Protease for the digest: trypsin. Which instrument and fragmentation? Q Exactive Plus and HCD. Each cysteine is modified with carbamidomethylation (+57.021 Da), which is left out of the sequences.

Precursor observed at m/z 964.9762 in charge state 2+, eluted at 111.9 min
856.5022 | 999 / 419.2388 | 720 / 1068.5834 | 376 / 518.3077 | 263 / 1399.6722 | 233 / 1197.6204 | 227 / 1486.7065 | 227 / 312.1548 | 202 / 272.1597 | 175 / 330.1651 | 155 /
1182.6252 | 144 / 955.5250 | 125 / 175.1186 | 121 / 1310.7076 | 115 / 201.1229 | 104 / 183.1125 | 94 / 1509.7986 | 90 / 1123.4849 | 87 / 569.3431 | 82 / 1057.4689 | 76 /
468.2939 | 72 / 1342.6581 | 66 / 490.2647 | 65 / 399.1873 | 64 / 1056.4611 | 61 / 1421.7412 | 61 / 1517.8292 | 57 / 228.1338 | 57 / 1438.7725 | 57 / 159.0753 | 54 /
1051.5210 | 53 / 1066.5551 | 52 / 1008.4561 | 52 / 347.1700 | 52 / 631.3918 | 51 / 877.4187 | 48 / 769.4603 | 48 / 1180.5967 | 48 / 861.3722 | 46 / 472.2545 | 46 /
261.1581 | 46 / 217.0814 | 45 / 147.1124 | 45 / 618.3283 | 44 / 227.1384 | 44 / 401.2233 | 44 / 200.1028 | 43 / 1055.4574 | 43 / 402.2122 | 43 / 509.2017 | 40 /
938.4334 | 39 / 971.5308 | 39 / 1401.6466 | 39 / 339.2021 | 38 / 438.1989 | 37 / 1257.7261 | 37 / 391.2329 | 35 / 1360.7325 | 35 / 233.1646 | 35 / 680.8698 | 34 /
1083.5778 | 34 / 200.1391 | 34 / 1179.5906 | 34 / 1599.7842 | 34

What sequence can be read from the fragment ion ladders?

The precursor is at m/z 964.9762, its charge is 2+, and its neutral mass is 1927.938 Da.

We read the y series from the C-terminus, starting from water plus a proton (19.018):
y1 175.1186: +156.1008 = R
y3 419.2388: +244.1202 = possibly F + P, or L/I + M (order not shown)
y4 518.3077: +99.0689 = V
y5 631.3918: +113.0841 = L/I
y7 856.5022: +225.1104 = possibly P + Q (order not shown)
y8 971.5308: +115.0286 = D
y9 1068.5834: +97.0526 = P
y10 1182.6252: +114.0418 = N
y11 1342.6581: +160.0329 = C(+57.02)
y12 1399.6722: +57.0141 = G
y13 1486.7065: +87.0343 = S
y14 1599.7842: +113.0777 = L/I
Intact peptide (MH+) less the final y ion: 329.16 = an unresolved gap

b-ion ladder, read starting at the N-terminus, from a single proton (1.007):
b2 201.1229: +200.1156 = possibly L/I + S, or T + V (order not shown)
b3 330.1651: +129.0422 = E
b? 861.3722: +531.2071 = an unresolved gap

Putting the steps together: <gap 200.1156>ELSGCNPD<gap 225.1104>LV<gap 244.1202>R. This is not a full sequence. L = Leu or Ile.

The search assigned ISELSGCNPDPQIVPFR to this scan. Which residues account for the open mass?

Gap 200.1156 -> IS (200.116)
Gap 225.1104 -> PQ (225.111)
Gap 244.1202 -> PF (244.121)
Total: 1927.946 Da calculated, 1927.938 Da from the precursor.

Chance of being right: 0.99
Peak labels: 856.50 y7 | 419.24 y3 | 1068.58 y9 | 518.31 y4 | 1399.67 y12 | 1486.71 y13 | 312.15 b3-H2O | 330.17 b3 | 1182.63 y10 | 175.12 y1 | 201.12 b2 | 183.11 b2-H2O | 1342.66 y11 | 631.39 y5 | 861.37 b8 | 217.08 SE internal | 402.21 y3-NH3 | 971.53 y8 | 339.20 PQI internal | 438.20 PDPQ internal | 1599.78 y14